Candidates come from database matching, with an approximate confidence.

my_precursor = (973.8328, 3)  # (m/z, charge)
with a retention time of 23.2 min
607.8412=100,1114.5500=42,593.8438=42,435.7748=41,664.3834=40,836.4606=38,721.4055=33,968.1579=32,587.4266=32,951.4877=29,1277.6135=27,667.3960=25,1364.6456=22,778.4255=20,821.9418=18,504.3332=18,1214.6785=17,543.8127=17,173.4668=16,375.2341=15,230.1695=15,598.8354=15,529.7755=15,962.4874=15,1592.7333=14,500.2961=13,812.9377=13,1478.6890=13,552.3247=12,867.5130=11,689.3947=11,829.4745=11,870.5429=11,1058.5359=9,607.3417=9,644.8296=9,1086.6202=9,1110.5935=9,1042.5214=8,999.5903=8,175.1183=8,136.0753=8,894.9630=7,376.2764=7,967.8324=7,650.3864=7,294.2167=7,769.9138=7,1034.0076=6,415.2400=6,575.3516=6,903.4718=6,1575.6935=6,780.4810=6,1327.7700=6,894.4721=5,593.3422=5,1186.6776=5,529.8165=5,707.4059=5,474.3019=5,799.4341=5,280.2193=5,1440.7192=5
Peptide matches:
1) [TMT6plex]-K[TMT6plex]PADESQINNSYYDFNTVSLR [99%]
Modified residues: a TMT 6/10/11-plex tag on the N-terminus and a TMT 6/10/11-plex tag on K1
Elemental formula: C123[13C]8H201N31[15N]2O42
Monoisotopic mass: 2918.4816 Da
Mass error: -1.7 ppm
Explained intensity: 74%
Cleavages seen: 17 of 20
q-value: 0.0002
Organism: Chaetomium thermophilum
Observed mass: 2918.477 Da
Residues whose order the peaks leave open: P2-D4, S19-L20
Annotated peaks: 175.1183 (y1) | 375.2341 (y3) | 474.3019 (y4) | 575.3516 (y5) | 689.3947 (y6) | 836.4606 (y7) | 951.4877 (y8) | 1114.5500 (y9) | 1277.6135 (y10) | 1364.6456 (y11) | 1478.6890 (y12) | 1592.7333 (y13) | 587.4266 (b1) | 294.2167 (b1++) | 870.5429 (b4) | 435.7748 (b4++) | 999.5903 (b5) | 500.2961 (b5++) | 1086.6202 (b6) | 543.8127 (b6++) | 1214.6785 (b7) | 607.8412 (b7++) | 1327.7700 (b8) | 664.3834 (b8++) | 721.4055 (b9++) | 778.4255 (b10++) | 821.9418 (b11++) | 903.4718 (b12++) | 1042.5214 (b14++) | 1575.6935 (y13-NH3) | 598.8354 (b7-H2O++) | 769.9138 (b10-NH3++) | 812.9377 (b11-H2O++) | 894.4721 (b12-H2O++) | 894.9630 (b12-NH3++) | 1034.0076 (b14-NH3++) | 1186.6776 (a7) | 967.8324 (p-H2O+++) | 968.1579 (p-NH3+++) | 136.0753 (imm(Y)) | 230.1695 (cleaved tag)

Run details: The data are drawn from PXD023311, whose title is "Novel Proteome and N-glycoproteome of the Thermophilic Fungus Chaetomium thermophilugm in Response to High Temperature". Sampled organism(s): Thermochaetoides thermophila. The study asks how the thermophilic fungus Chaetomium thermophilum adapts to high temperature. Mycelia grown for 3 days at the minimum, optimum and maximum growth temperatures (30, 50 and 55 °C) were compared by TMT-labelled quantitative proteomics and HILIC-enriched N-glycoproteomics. Sample details: strain: CGMCC 3.17990; material: mycelium; medium: CCM medium; time: 3 days growth; temperature: 30, 50 and 55 °C mixed in one TMT set; fraction: 3. The sample was digested using trypsin. The peptide ions were fragmented by HCD; the mass spectrometer was Q Exactive Plus.